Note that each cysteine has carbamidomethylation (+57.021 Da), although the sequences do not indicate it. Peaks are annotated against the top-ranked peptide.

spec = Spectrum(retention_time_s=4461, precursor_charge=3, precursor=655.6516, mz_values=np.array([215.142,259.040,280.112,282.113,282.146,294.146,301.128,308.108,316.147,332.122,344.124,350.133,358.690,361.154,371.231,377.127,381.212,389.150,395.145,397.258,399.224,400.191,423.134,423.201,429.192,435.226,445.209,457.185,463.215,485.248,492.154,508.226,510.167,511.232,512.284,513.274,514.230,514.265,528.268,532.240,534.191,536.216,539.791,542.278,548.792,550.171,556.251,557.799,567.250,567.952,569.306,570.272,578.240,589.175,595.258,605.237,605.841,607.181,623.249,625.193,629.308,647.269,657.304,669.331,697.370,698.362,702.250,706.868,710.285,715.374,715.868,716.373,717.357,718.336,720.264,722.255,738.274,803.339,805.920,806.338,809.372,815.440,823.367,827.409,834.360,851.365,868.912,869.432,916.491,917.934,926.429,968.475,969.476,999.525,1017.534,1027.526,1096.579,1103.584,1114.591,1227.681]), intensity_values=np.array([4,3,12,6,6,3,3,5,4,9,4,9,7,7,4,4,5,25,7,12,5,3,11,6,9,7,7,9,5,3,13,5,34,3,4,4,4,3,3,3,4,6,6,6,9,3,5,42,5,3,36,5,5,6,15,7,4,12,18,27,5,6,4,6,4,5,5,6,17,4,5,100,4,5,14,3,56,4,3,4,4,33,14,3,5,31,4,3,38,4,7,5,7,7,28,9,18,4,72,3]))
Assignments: no ion series assigned
Proposed sequence: unassigned
Measured neutral mass: 1963.933 Da

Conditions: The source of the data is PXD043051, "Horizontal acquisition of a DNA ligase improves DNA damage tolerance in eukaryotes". Sampled organism(s): Adineta vaga. The sample: material: whole animal soluble protein extract. The proteins were cleaved with trypsin. The experiment used timsTOF Pro as its mass spectrometer.